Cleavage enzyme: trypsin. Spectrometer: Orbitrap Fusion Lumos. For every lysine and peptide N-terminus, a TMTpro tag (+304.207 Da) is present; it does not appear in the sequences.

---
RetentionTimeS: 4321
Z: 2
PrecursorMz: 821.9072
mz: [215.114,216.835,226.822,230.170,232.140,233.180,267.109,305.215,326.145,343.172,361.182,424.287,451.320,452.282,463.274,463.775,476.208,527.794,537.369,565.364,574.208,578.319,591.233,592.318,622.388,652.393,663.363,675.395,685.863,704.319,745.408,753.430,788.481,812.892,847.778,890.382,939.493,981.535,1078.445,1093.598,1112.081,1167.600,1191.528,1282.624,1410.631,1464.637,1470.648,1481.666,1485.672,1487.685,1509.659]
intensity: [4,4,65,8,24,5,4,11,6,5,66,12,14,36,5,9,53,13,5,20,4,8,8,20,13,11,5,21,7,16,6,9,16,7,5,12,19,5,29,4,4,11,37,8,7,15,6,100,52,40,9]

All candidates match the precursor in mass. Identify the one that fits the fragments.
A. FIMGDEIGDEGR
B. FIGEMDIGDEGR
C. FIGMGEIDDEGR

FIGMGEIDDEGR, candidate C.

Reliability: firm, 99%
Assigned peaks: 215.114 is y2-17, 232.140 is y2, 305.215 is intact tag, 343.172 is y3-18, 361.182 is y3, 424.287 is a1, 452.282 is b1, 476.208 is y4, 537.369 is a2, 565.364 is b2, 574.208 is y5-17, 591.233 is y5, 622.388 is b3, 704.319 is y6, 753.430 is b4, 890.382 is y8, 939.493 is b6, 1078.445 is y10, 1167.600 is b8, 1191.528 is y11, 1282.624 is b9